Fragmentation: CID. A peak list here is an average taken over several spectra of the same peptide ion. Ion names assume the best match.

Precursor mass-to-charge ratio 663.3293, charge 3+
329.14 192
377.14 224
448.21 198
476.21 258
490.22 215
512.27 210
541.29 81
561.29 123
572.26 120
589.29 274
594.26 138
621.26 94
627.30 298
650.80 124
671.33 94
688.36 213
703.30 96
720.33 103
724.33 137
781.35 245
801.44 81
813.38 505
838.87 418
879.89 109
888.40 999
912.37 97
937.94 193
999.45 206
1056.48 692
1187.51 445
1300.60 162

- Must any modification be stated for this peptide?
  No, none.

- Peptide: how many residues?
  It contains 16 residues.

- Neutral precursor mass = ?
  (m/z − 1.00728) × 3 = 1986.966 Da.

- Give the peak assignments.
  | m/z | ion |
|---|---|
| 512.27 | y4+ |
| 627.30 | y5+ |
| 813.38 | y6+ |
| 999.45 | y7+ |
| 1056.48 | y8+ |
| 1187.51 | y9+ |
| 594.26 | y9++ |
| 1300.60 | y10+ |
| 650.80 | y10++ |
| 724.33 | y11++ |
| 781.35 | y12++ |
| 838.87 | y13++ |
| 888.40 | y14++ |
| 937.94 | y15++ |
| 541.29 | b5+ |
| 688.36 | b6+ |
| 801.44 | b7+ |
| 879.89 | y14-NH3++ |
| 671.33 | b6-NH3+ |
| 329.14 | VDN internal |
| 377.14 | DNF internal |
| 476.21 | VDNF internal |
| 490.22 | DNFL internal |

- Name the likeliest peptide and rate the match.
  1. LVVDNFLMGWWDHVEK [99%]

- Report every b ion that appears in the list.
  b5, b6 and b7.